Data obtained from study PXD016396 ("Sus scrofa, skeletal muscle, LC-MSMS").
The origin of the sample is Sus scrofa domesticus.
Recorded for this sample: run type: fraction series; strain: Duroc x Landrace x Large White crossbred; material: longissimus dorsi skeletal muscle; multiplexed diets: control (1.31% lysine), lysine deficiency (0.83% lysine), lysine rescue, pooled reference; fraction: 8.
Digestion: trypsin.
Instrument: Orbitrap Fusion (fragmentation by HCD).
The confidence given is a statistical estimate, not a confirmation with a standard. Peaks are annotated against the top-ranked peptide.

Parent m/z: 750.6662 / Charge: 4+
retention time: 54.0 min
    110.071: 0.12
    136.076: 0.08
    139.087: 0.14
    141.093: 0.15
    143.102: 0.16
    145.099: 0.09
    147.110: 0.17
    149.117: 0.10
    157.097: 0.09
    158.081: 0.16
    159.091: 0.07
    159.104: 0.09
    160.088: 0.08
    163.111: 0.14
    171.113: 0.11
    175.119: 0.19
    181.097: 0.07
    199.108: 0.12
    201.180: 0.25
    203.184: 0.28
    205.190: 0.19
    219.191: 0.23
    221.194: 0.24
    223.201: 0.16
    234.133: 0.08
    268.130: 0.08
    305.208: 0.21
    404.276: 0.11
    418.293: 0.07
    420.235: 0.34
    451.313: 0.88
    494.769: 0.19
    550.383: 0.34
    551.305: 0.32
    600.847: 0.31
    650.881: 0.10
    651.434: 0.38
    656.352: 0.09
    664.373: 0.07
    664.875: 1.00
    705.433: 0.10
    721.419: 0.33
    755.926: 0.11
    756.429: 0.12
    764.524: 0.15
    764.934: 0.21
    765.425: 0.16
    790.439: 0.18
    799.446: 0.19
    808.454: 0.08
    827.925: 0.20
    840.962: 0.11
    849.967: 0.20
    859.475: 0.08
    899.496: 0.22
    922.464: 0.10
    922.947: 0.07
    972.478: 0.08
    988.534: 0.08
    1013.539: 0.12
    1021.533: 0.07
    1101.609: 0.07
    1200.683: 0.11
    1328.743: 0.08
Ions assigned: 171.113 is internal TP-CO, 181.097 is internal TP-H2O, 199.108 is internal TP, 420.235 is b1, 451.313 is y1, 494.769 is b6++, 550.383 is y2, 551.305 is b7++, 600.847 is b8++, 651.434 is y3, 656.352 is b9-NH3++, 664.875 is b9++, 721.419 is b10++, 755.926 is b11-H2O++, 756.429 is b11-NH3++, 764.524 is y4, 764.934 is b11++, 799.446 is b12-H2O++, 808.454 is b12++, 849.967 is b13-H2O++, 988.534 is b6, 1101.609 is b7, 1200.683 is b8, 1328.743 is b9
Likeliest peptide: [iTRAQ8plex]-DIRPSDIVQISSTPTSSM[Oxidation]LTVK[iTRAQ8plex] - 0.99
Monoisotopic mass: 2998.6470 Da
Intensity explained: 52%
Backbone bonds with an ion: 12 of 21
Observed mass: 2998.636 Da
Order not shown by the fragments: I2-D6, T13-M18